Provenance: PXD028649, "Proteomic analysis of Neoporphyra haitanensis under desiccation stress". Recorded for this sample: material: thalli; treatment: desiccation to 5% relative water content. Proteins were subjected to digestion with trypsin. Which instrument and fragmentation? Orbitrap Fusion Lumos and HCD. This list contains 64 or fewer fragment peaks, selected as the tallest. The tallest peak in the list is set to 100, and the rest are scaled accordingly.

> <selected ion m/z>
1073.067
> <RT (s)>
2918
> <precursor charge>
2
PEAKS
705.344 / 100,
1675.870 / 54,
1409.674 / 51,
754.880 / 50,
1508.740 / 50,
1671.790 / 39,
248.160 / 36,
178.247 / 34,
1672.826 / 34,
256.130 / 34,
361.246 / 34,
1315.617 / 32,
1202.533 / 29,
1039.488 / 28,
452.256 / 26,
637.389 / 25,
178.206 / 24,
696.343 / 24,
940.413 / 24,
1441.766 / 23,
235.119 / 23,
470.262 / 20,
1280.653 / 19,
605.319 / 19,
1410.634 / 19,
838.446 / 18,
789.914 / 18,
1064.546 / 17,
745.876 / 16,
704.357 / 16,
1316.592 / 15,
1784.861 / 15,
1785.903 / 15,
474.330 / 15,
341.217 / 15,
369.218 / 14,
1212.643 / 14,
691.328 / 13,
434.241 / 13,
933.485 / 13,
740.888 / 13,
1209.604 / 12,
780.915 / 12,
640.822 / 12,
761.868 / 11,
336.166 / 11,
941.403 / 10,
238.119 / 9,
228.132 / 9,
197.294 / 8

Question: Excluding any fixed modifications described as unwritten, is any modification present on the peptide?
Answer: No modifications to list.

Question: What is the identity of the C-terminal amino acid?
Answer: Lysine [K].

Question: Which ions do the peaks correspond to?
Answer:
248.160 → y2 +TK
361.246 → y3 +L
474.330 → y4 +I
637.389 → y5 +Y
1212.643 → y10
1441.766 → y12 +TQ
789.914 → y13^2 +H
1675.870 → y14 +P
838.446 → y14^2
256.130 → b3 +PGT
369.218 → b4 +I
470.262 → b5 +T
933.485 → b9
1209.604 → b11 +FE
640.822 → b12^2 +A
1409.674 → b13 +E
705.344 → b13^2
1508.740 → b14 +V
754.880 → b14^2
1671.790 → b15 +Y
1784.861 → b16 +I
780.915 → y13-H2O^2
238.119 → b3-H2O
452.256 → b5-H2O
696.343 → b13-H2O^2
745.876 → b14-H2O^2
228.132 → a3
341.217 → a4
1064.546 → prec-NH3^2
235.119 → int(PH)
336.166 → int(TPH)

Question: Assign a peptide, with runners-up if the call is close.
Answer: PGTITPHTQFEAEVYILTK
Confidence: 99%
Not ruled out: nothing close

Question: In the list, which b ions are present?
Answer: b3, b4, b5, b9, b11, b12, b13, b14, b15 and b16.